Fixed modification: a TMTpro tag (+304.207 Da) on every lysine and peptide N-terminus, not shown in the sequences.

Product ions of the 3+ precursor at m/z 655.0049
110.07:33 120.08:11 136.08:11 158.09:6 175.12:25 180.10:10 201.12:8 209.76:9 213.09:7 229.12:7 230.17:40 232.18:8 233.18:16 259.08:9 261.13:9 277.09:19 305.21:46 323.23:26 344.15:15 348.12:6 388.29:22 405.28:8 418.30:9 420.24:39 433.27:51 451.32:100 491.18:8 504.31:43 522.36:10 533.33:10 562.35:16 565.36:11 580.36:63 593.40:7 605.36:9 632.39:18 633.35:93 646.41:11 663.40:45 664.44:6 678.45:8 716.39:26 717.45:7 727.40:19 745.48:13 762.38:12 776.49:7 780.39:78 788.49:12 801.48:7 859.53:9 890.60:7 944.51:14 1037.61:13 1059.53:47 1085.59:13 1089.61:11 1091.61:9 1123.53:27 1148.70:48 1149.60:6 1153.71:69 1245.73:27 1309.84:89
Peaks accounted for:
451.32,y1 +K
580.36,y2 +E
727.40,y3 +M[+15.9949]
433.27,b1 +Q
504.31,b2 +A
633.35,b3 +E
780.39,b4 +M[+15.9949]
1123.53,b7 +LDD
562.35,y2-H2O
663.40,y3-CH4SO
776.49,y4-CH4SO
716.39,b4-CH4SO
762.38,b4-H2O
944.51,b6-CH4SO
1059.53,b7-CH4SO
405.28,a1
605.36,a3
344.15,int LDD
348.12,int AEM[+15.9949]
491.18,int M[+15.9949]LDD
305.21,cleaved tag
Putative peptide: QAEM[+15.9949]LDDLM[+15.9949]EK [0.99]
Modified residues: oxidation on M4 and oxidation on M9
Calculated mass: 1961.9935 Da
Share of listed intensity explained: 50%
Neutral mass: 1961.993 Da
Residues whose order the peaks leave open: L5-D7

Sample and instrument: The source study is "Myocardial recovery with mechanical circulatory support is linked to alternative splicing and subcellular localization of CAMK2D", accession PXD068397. The sample material stems from Homo sapiens. Proteolytic enzyme: trypsin. Mass spectrometer used: Q Exactive HF-X. These are deconvoluted peaks, so an ion of higher charge, the precursor included, can appear at its 1+ m/z.